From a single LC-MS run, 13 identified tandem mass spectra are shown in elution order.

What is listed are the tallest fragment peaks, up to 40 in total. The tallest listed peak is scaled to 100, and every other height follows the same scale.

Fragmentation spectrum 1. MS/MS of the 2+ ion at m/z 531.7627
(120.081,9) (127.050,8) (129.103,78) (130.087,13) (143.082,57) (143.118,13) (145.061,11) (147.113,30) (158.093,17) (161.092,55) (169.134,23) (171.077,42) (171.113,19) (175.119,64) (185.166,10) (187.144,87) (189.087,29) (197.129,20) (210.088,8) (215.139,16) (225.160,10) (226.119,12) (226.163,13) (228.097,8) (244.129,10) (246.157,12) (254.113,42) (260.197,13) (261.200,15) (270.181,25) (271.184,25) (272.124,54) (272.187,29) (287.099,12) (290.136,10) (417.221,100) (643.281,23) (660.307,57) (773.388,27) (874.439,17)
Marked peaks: 175.12 -> y1 +R; 246.16 -> y2 +A; 417.22 -> y4 +GN; 660.31 -> y6 +QD; 773.39 -> y7 +L; 874.44 -> y8 +T; 189.09 -> b2 +TS; 290.14 -> b3 +T; 158.09 -> y1-NH3; 643.28 -> y6-NH3; 171.08 -> b2-H2O; 272.12 -> b3-H2O; 161.09 -> a2; 187.14 -> internal TL-CO; 197.13 -> internal TL-H2O; 215.14 -> internal TL; 287.10 -> internal DGN
What it could be: {"TSTLQDGNAR": 0.99}
Mods: none
Precursor mass error: +0.7 ppm
Share of listed intensity explained: 57%
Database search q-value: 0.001

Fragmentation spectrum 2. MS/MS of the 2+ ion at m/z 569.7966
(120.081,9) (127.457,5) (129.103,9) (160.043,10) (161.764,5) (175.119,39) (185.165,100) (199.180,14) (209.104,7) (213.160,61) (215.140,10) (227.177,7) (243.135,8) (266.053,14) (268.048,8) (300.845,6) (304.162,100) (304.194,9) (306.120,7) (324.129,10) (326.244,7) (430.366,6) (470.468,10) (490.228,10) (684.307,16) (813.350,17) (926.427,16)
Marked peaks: 175.12 -> y1 +R; 304.16 -> y2 +E; 490.23 -> y4 +AD; 684.31 -> y6 +GH; 813.35 -> y7 +E; 926.43 -> y8 +I; 213.16 -> b2 +VL; 326.24 -> b3 +I; 185.17 -> a2; 199.18 -> internal LI-CO; 209.10 -> internal HA; 215.14 -> internal IE-CO; 227.18 -> internal LI; 243.14 -> internal IE; 306.12 -> internal EGH-H2O; 324.13 -> internal EGH
What it could be: {"VLIEGHADER": 0.99}
Mods: none
Precursor mass error: +0.7 ppm
Share of listed intensity explained: 83%
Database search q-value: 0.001

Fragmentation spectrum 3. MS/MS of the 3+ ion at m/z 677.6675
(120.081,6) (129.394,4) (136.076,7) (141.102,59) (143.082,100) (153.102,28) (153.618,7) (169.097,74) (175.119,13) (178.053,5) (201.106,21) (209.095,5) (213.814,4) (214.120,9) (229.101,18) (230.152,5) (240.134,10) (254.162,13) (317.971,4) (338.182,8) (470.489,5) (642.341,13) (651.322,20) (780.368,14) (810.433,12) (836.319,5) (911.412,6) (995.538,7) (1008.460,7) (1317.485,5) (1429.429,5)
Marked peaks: 175.12 -> y1 +R; 338.18 -> y2 +Y; 651.32 -> y6; 780.37 -> y7 +E; 911.41 -> y8 +M; 1008.46 -> y9 +P; 143.08 -> b2 +AA; 214.12 -> b3 +A; 240.13 -> internal AAP; 642.34 -> internal PRPYQ; 136.08 -> Imm-Y
What it could be: {"AAAPAPRPYQPMEGAANYR": 0.90}
Mods: none
Precursor mass error: +0.7 ppm
Share of listed intensity explained: 41%
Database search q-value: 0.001

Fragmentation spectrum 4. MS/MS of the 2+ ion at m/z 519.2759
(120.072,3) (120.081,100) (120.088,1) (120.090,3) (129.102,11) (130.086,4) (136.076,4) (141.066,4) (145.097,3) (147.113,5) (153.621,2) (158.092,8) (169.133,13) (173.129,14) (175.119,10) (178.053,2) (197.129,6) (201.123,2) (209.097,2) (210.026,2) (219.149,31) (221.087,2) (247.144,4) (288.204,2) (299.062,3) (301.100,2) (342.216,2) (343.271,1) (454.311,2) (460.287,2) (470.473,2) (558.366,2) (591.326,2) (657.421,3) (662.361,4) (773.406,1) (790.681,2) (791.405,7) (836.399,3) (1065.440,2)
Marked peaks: 175.12 -> y1 +R; 288.20 -> y2 +I; 460.29 -> y4 +TA; 591.33 -> y5 +M; 662.36 -> y6 +A; 791.41 -> y7 +E; 247.14 -> b2 +FV; 158.09 -> y1-NH3; 342.22 -> y3-NH3; 773.41 -> y7-H2O; 219.15 -> a2; 120.08 -> Imm-F
What it could be: {"FVEAMTAIR": 0.99}
Mods: none
Precursor mass error: -0.3 ppm
Share of listed intensity explained: 62%
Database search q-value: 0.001

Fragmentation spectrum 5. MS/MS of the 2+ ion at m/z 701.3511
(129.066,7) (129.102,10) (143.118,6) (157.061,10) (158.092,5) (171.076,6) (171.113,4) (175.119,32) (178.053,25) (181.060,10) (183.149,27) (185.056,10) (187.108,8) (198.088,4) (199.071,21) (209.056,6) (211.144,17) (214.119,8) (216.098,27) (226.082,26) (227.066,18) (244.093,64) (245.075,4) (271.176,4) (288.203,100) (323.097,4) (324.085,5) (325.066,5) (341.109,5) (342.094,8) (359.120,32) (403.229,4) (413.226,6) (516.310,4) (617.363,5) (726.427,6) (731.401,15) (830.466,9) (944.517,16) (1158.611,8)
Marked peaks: 175.12 -> y1 +R; 288.20 -> y2 +L; 403.23 -> y3 +D; 516.31 -> y4 +L; 617.36 -> y5 +T; 731.40 -> y6 +N; 830.47 -> y7 +V; 944.52 -> y8 +N; 1158.61 -> y10 +DV; 244.09 -> b2 +NE; 359.12 -> b3 +D; 158.09 -> y1-NH3; 271.18 -> y2-NH3; 226.08 -> b2-H2O; 227.07 -> b2-NH3; 341.11 -> b3-H2O; 342.09 -> b3-NH3; 216.10 -> a2; 214.12 -> internal VN; 245.08 -> internal ED
What it could be: {"NEDVNVNTLDLR": 0.99}
Mods: none
Precursor mass error: -1.4 ppm
Share of listed intensity explained: 67%
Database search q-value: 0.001

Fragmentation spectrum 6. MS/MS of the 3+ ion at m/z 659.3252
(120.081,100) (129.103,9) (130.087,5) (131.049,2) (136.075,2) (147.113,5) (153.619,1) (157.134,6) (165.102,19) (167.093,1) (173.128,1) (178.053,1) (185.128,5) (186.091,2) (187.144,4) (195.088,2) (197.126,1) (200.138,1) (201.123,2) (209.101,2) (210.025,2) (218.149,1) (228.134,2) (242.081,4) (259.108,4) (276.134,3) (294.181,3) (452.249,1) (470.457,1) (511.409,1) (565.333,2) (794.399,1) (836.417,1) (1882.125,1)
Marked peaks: 147.11 -> y1 +K; 294.18 -> y2 +F; 452.25 -> y4 +GT; 565.33 -> y5 +L; 794.40 -> y7 +ND; 276.13 -> b2 +FQ; 129.10 -> y1-H2O; 130.09 -> y1-NH3; 259.11 -> b2-NH3; 167.09 -> internal GH-CO; 173.13 -> internal TV-CO; 195.09 -> internal GH; 201.12 -> internal TV; 120.08 -> Imm-F
What it could be: {"FQGGNNAGHTVVNDLGTFK": 0.90}
Mods: none
Precursor mass error: -0.5 ppm
Share of listed intensity explained: 70%
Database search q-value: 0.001

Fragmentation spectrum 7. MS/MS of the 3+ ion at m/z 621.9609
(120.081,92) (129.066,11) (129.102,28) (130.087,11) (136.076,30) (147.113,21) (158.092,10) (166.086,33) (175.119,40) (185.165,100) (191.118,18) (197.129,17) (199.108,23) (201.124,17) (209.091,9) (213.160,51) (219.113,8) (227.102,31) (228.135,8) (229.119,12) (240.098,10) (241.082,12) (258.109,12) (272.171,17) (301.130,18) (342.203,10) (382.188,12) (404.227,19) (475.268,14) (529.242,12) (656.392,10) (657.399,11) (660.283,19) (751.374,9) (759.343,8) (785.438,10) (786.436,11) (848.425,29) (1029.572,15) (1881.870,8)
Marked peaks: 175.12 -> y1 +R; 404.23 -> y4 +AAS; 475.27 -> y5 +A; 751.37 -> y7 +EF; 848.43 -> y8 +P; 301.13 -> b2 +HY; 529.24 -> b4 +VE; 660.28 -> b5 +M; 759.34 -> b6 +V; 158.09 -> y1-NH3; 382.19 -> b3-H2O; 120.08 -> Imm-F; 136.08 -> Imm-Y
What it could be: {"HYVEMVQEPEFAAASR": 0.99}
Mods: none
Precursor mass error: -0.7 ppm
Share of listed intensity explained: 37%
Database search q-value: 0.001

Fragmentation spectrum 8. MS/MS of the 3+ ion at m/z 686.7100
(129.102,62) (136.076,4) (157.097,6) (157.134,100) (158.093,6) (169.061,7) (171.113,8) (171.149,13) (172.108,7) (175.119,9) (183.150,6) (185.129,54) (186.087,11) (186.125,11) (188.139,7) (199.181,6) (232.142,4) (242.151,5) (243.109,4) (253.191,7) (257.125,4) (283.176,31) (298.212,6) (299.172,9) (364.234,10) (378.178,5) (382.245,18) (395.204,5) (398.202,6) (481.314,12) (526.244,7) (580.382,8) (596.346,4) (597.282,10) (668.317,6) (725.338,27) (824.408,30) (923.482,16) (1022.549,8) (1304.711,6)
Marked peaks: 175.12 -> y1 +R; 232.14 -> y2 +G; 395.20 -> y3 +Y; 526.24 -> y4 +M; 597.28 -> y5 +A; 668.32 -> y6 +A; 725.34 -> y7 +G; 824.41 -> y8 +V; 923.48 -> y9 +V; 1022.55 -> y10 +V; 1304.71 -> y13 +PGK; 185.13 -> b2 +AL; 298.21 -> b3 +L; 158.09 -> y1-NH3; 378.18 -> y3-NH3; 157.13 -> a2; 129.10 -> internal GV-CO; 157.10 -> internal GV; 171.11 -> internal LG; 186.09 -> internal GQ; 186.13 -> internal GK; 243.11 -> internal GQG; 283.18 -> internal PGK; 299.17 -> internal LGQ; 382.25 -> internal PGKV; 398.20 -> internal DPGK; 481.31 -> internal PGKVV; 580.38 -> internal PGKVVV; 136.08 -> Imm-Y
What it could be: {"ALLGQGVDPGKVVVGAAMYGR": 0.99}
Mods: none
Precursor mass error: -0.5 ppm
Share of listed intensity explained: 87%
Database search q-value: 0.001

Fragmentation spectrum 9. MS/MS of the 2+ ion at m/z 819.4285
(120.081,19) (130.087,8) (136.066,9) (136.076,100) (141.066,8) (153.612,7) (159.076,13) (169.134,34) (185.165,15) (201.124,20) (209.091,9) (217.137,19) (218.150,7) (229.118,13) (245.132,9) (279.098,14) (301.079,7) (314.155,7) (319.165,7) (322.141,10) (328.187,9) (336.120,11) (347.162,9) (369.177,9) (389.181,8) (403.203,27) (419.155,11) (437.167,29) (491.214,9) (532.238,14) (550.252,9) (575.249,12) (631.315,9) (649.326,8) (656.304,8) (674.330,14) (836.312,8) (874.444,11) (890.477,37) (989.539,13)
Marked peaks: 218.15 -> y2 +AK; 890.48 -> y8; 989.54 -> y9 +V; 159.08 -> b2 +TG; 322.14 -> b3 +Y; 437.17 -> b4 +D; 550.25 -> b5 +L; 649.33 -> b6 +V; 130.09 -> y1-NH3; 201.12 -> y2-NH3; 141.07 -> b2-H2O; 419.16 -> b4-H2O; 532.24 -> b5-H2O; 631.32 -> b6-H2O; 229.12 -> internal DL; 279.10 -> internal YD; 328.19 -> internal DLV; 336.12 -> internal GYD; 120.08 -> Imm-F; 136.08 -> Imm-Y
What it could be: {"TGYDLVVPSNNFLAK": 0.99}
Mods: none
Precursor mass error: -2.2 ppm
Share of listed intensity explained: 60%
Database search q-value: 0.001

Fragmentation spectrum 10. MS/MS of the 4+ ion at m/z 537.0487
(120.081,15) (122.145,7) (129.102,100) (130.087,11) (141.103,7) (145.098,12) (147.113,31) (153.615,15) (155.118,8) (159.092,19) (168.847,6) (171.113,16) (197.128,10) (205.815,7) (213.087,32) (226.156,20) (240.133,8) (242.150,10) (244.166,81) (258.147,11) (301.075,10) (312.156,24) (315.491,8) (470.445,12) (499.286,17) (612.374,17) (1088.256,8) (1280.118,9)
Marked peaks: 147.11 -> y1 +K; 244.17 -> y2 +P; 258.15 -> b2 +KE; 499.29 -> b5 +IGA; 612.37 -> b6 +I; 129.10 -> y1-H2O; 130.09 -> y1-NH3; 226.16 -> y2-H2O; 240.13 -> b2-H2O; 242.15 -> internal IGA; 312.16 -> internal PDV; 159.09 -> Imm-W
What it could be: {"KEIGAIATPDVIHWAEGLPK": 0.90}
Mods: none
Precursor mass error: +1.3 ppm
Share of listed intensity explained: 66%
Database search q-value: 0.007

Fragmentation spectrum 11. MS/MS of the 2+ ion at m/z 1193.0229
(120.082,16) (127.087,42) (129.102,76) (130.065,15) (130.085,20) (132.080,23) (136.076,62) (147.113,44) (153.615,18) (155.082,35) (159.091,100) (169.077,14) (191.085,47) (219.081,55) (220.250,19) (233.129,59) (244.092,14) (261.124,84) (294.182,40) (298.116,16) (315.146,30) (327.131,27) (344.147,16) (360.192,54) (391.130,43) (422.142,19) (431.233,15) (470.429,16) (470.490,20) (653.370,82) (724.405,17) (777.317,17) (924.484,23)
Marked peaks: 147.11 -> y1 +K; 294.18 -> y2 +F; 653.37 -> y5 +PYV; 724.41 -> y6 +A; 924.48 -> y8 +AE; 219.08 -> b2 +M[Oxidation]A; 391.13 -> b4 +GD; 129.10 -> y1-H2O; 130.09 -> y1-NH3; 155.08 -> b2-CH4SO; 327.13 -> b4-CH4SO; 191.09 -> a2; 233.13 -> internal PY-CO; 244.09 -> internal AGD; 261.12 -> internal PY; 315.15 -> internal WQ; 344.15 -> internal DEV; 360.19 -> internal PYV; 431.23 -> internal APYV; 120.08 -> Imm-F; 136.08 -> Imm-Y; 159.09 -> Imm-W
What it could be: {"M[Oxidation]AGDWQYSYDEVAEAPYVFK": 0.90}
Mods: oxidation on M1
Precursor mass error: +0.2 ppm
Share of listed intensity explained: 81%
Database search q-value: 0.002

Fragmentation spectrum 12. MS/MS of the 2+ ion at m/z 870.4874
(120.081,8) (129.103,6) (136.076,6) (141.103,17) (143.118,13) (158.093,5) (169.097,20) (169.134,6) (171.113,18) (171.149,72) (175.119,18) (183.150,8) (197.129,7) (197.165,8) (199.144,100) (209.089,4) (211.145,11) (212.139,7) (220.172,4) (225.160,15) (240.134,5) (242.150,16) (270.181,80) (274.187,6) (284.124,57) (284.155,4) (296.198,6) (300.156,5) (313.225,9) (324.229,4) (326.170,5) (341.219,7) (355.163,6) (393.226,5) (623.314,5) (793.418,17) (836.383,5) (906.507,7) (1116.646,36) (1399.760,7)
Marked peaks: 175.12 -> y1 +R; 393.23 -> y3 +AF; 623.31 -> y5 +TE; 793.42 -> y7 +GL; 906.51 -> y8 +L; 1116.65 -> y10 +PI; 1399.76 -> y13 +PAD; 199.14 -> b2 +VV; 270.18 -> b3 +A; 341.22 -> b4 +A; 158.09 -> y1-NH3; 171.15 -> a2; 313.23 -> a4; 141.10 -> internal AP-CO; 143.12 -> internal VA-CO; 169.10 -> internal AP; 171.11 -> internal VA; 183.15 -> internal PI-CO; 211.15 -> internal PI; 240.13 -> internal AAP; 242.15 -> internal VAA; 284.12 -> internal PAD; 324.23 -> internal PIL; 326.17 -> internal DPI; 355.16 -> internal APAD; 120.08 -> Imm-F
What it could be: {"VVAAPADPILGLTEAFR": 0.99}
Mods: none
Precursor mass error: -0.9 ppm
Share of listed intensity explained: 86%
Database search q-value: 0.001

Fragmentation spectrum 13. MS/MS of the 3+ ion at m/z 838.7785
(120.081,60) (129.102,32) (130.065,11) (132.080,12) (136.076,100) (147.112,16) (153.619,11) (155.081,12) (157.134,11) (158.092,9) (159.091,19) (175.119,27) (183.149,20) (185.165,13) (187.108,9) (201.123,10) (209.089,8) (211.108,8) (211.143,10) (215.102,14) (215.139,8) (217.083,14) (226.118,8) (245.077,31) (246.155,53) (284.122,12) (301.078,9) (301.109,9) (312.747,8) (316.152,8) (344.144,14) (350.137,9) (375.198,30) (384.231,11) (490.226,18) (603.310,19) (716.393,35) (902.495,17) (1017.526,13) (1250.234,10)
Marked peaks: 175.12 -> y1 +R; 246.16 -> y2 +A; 375.20 -> y3 +E; 490.23 -> y4 +D; 603.31 -> y5 +I; 716.39 -> y6 +L; 902.50 -> y8 +SV; 1017.53 -> y9 +D; 384.23 -> b3 +VQR; 158.09 -> y1-NH3; 211.11 -> b2-NH3; 183.15 -> internal PL-CO; 187.11 -> internal SV; 211.14 -> internal PL; 215.10 -> internal VD; 217.08 -> internal DE-CO; 245.08 -> internal DE; 344.14 -> internal VDE; 136.08 -> Imm-Y
What it could be: {"VQRPLNYALVDEVDSVLIDEAR": 0.90}
Mods: none
Precursor mass error: +0.4 ppm
Share of listed intensity explained: 60%
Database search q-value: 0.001

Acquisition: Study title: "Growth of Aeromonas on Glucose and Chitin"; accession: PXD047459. The study's record names Aeromonas bestiarum and Aeromonas rivuli. Two Aeromonas strains found in drinking water distribution systems were grown in biological triplicate shake flasks on M9 minimal medium with either glucose or amorphous chitin as the sole carbon (and, for chitin, nitrogen) source. Cell pellets and culture supernatants (secretome) were harvested at the growth plateau and analysed by label-free quantitative shotgun proteomics. The aim was to find the enzymes, transporters and pathways used to degrade and use chitin. Experimental condition: strain: DSM 13956; material: culture supernatant (secretome); medium: M9 minimal medium with amorphous chitin 0.5 g/L. Protease: trypsin. The peptide ions were fragmented by HCD; the mass spectrometer was Q Exactive HF.